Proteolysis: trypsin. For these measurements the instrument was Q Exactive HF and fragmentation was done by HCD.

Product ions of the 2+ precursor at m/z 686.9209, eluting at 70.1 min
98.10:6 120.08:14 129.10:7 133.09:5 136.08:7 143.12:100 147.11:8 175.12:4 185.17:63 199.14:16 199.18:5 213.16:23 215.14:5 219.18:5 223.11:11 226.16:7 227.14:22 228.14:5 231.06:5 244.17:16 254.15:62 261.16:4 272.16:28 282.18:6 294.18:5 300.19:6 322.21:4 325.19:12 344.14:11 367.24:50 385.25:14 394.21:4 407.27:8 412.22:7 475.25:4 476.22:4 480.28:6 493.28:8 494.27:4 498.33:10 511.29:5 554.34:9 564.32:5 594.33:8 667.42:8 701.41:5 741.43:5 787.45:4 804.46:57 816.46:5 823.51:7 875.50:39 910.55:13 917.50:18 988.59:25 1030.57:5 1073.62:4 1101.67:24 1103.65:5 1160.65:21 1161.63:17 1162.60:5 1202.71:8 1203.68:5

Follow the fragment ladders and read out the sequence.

The uncharged mass of the precursor at m/z 686.9209 (2+) is 1371.827 Da.

We read the y series from the C-terminus, starting from water plus a proton (19.018):
y1 147.11: +128.09 = K
y2 294.18: +147.07 = F
y4 480.28: +186.10 = possibly S + V
y5 594.33: +114.05 = N
y7 804.46: +210.13 = possibly L/I + P
y8 875.50: +71.04 = A
y9 988.59: +113.09 = L/I
y10 1101.67: +113.08 = L/I
y11 1202.71: +101.04 = T
Beyond the last y ion, up to the whole peptide (MH+): 170.12 = L/I with the terminal +57.02

b series (read from the N-terminus; start 1.007, a proton):
b ion 272.16: +271.15 = residues left unassigned
b ion 385.25: +113.09 = L/I
b ion 498.33: +113.08 = L/I

Result: (+57.02)-LTLLA{210.13}N{186.10}FK, incomplete where a mass is shown. L is written for L/I.

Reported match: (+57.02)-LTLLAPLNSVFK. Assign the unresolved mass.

PL accounts for the 210.13 gap (calc. 210.137).
SV accounts for the 186.10 gap (calc. 186.100).
Calculated mass 1371.813 Da; observed 1371.827 Da.

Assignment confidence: fairly confident
Labelled peaks: 143.12 a1; 254.15 b2-H2O; 804.46 y7; 367.24 b3-H2O; 875.50 y8; 272.16 b2; 988.59 y9; 1101.67 y10; 244.17 a2; 385.25 b3; 120.08 immonium F; 325.19 PLN internal; 498.33 b4; 594.33 y5; 1202.71 y11; 147.11 y1; 412.22 PLNS internal; 129.10 y1-H2O; 282.18 LAP internal; 480.28 y4; 294.18 y2; 511.29 PLNSV internal; 228.14 LN internal; 215.14 TL internal